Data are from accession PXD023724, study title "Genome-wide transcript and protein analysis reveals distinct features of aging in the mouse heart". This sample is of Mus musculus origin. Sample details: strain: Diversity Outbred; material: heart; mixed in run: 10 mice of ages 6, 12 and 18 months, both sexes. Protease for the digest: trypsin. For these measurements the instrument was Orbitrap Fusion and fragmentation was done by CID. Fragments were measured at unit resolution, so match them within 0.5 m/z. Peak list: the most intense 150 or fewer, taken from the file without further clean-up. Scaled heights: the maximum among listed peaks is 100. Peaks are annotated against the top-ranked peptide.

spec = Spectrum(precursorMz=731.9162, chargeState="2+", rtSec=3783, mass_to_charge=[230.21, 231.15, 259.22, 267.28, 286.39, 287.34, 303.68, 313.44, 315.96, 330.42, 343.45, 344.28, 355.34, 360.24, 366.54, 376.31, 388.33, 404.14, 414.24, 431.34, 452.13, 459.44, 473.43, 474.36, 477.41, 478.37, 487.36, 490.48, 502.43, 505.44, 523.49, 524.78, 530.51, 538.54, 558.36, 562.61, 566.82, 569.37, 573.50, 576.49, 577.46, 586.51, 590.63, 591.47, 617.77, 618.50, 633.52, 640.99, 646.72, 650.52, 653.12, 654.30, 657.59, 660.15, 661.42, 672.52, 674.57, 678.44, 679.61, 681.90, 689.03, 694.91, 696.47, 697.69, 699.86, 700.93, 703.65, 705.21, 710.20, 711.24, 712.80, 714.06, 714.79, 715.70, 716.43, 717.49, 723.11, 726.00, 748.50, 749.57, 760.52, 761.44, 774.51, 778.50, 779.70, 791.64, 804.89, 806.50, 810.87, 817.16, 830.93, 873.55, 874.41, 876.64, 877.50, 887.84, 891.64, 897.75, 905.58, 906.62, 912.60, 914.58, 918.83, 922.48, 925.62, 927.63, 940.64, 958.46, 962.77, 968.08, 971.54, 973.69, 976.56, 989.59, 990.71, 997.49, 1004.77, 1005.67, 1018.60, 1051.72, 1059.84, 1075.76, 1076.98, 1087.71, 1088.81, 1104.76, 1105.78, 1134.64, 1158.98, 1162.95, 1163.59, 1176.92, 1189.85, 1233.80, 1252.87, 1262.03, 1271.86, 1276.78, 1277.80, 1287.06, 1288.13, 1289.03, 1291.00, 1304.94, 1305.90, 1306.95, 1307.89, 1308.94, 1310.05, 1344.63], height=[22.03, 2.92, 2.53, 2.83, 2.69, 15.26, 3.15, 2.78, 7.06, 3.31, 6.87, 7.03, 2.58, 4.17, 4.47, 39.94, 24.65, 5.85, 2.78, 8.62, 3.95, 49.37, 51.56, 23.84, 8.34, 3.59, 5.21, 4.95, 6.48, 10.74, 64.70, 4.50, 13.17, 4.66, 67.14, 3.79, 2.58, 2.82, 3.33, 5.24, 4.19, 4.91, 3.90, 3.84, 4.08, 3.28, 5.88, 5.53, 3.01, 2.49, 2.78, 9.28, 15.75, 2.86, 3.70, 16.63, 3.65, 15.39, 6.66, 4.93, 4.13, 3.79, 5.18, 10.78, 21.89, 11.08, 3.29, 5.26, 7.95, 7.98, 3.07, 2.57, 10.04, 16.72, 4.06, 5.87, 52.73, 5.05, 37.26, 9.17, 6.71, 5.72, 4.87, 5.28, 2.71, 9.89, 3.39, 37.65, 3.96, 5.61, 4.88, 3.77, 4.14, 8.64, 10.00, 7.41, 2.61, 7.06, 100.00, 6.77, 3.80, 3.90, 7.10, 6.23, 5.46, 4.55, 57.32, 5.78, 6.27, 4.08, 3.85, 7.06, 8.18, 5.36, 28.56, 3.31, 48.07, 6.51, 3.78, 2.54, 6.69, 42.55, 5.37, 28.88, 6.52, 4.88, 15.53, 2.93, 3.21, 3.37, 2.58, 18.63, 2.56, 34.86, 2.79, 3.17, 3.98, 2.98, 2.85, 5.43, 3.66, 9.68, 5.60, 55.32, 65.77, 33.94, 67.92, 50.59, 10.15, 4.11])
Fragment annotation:
330.42,a2
376.31,y1
473.43,y2
477.41,a3
487.36,b3-H2O
505.44,b3
558.36,b4-H2O
576.49,b4
586.51,y3
633.52,b5
715.70,y4
723.11,precursor-H2O^2
748.50,b6
749.57,b6 isotope
877.50,b7
990.71,b8
1087.71,b9
1088.81,b9 isotope
1105.78,y8
Proposed peptide: (tmt)-AGFAGDQ(deam)IPK(tmt)
Assignment confidence: 0.98
Competing matches: none
Calculated monoisotopic mass: 1461.8233 Da; Backbone bonds with an ion: 8 of 9; Measured neutral mass: 1461.818 Da